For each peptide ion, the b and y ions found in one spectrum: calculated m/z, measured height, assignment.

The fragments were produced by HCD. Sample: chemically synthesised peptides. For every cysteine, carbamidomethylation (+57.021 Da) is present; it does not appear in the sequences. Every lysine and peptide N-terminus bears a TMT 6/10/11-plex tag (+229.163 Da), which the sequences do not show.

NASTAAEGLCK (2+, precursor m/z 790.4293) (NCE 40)
{344.213, 999} <b1>
{376.276, 589} <y1>
{415.250, 440} <b2>
{502.282, 480} <b3>
{536.306, 500} <y2>
{603.330, 509} <b4>
{674.367, 410} <b5>
{706.412, 350} <y4>
{745.404, 370} <b6>
{835.455, 230} <y5>
{874.447, 270} <b7>
{906.492, 160} <y6>
{931.468, 150} <b8>
{977.529, 130} <y7>

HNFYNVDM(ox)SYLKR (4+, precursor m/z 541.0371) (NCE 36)
{175.119, 240} <y1>
{184.118, 100} <b1 2+>
{241.140, 979} <b2 2+>
{266.692, 20} <y2 2+>
{314.674, 579} <b3 2+>
{323.234, 20} <y3 2+>
{367.229, 749} <b1>
{396.206, 70} <b4 2+>
{404.766, 90} <y4 2+>
{448.282, 100} <y5 2+>
{453.227, 140} <b5 2+>
{481.272, 999} <b2>
{502.761, 20} <b6 2+>
{521.799, 310} <y6 2+>
{560.275, 20} <b7 2+>
{579.313, 320} <y7 2+>
{628.340, 539} <b3>
{628.847, 200} <y8 2+>
{645.461, 10} <y3>
{685.869, 420} <y9 2+>
{767.400, 140} <y10 2+>
{791.404, 60} <b4>
{895.556, 10} <y5>
{905.447, 50} <b5>

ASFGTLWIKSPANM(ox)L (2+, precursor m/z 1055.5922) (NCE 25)
{301.207, 370} <b1>
{388.239, 220} <b2>
{393.180, 70} <y3>
{535.308, 340} <b3>
{561.270, 669} <y5>
{592.329, 130} <b4>
{648.302, 549} <y6>
{693.377, 270} <b5>
{731.945, 689} <b9 2+>
{775.461, 999} <b10 2+>
{806.461, 729} <b6>
{859.506, 539} <b12 2+>
{916.527, 859} <b13 2+>
{990.045, 949} <b14 2+>
{992.540, 679} <b7>
{1005.560, 909} <y7>
{1105.624, 709} <b8>
{1118.644, 380} <y8>
{1304.723, 400} <y9>
{1462.882, 440} <b9>
{1549.914, 340} <b10>
{1575.877, 130} <y12>

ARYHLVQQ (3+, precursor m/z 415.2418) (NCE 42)
{147.076, 150} <y1>
{229.158, 130} <b2 2+>
{301.207, 30} <b1>
{310.690, 60} <b3 2+>
{379.219, 999} <b4 2+>
{435.761, 240} <b5 2+>
{457.308, 50} <b2>
{485.295, 50} <b6 2+>
{620.372, 100} <b3>
{757.431, 160} <b4>
{870.515, 20} <b5>

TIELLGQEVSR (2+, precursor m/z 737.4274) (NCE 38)
{175.119, 619} <y1>
{262.151, 170} <y2>
{331.218, 849} <b1>
{361.219, 440} <y3>
{444.302, 360} <b2>
{490.262, 90} <y4>
{573.345, 999} <b3>
{618.321, 70} <y5>
{675.342, 390} <y6>
{686.429, 949} <b4>
{788.426, 300} <y7>
{799.513, 519} <b5>
{856.534, 270} <b6>
{901.510, 430} <y8>
{984.593, 220} <b7>
{1030.553, 300} <y9>
{1113.635, 230} <b8>
{1143.637, 310} <y10>
{1212.704, 50} <b9>
{1299.736, 110} <b10>

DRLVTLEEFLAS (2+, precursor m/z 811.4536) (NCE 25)
{177.087, 20} <y2>
{290.171, 20} <y3>
{345.197, 30} <b1>
{437.239, 10} <y4>
{464.295, 10} <b6 2+>
{528.816, 50} <b7 2+>
{593.337, 130} <b8 2+>
{666.872, 440} <b9 2+>
{713.451, 20} <b4>
{723.414, 919} <b10 2+>
{758.932, 999} <b11 2+>
{927.582, 10} <b6>
{1056.625, 20} <b7>
{1185.668, 20} <b8>
{1332.736, 30} <b9>
{1445.820, 10} <b10>

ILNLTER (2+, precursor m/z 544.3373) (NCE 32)
{175.119, 999} <y1>
{304.162, 60} <y2>
{343.254, 390} <b1>
{405.209, 50} <y3>
{456.338, 210} <b2>
{518.293, 70} <y4>
{570.381, 509} <b3>
{632.336, 160} <y5>
{683.465, 450} <b4>
{745.420, 569} <y6>
{784.513, 380} <b5>
{913.556, 549} <b6>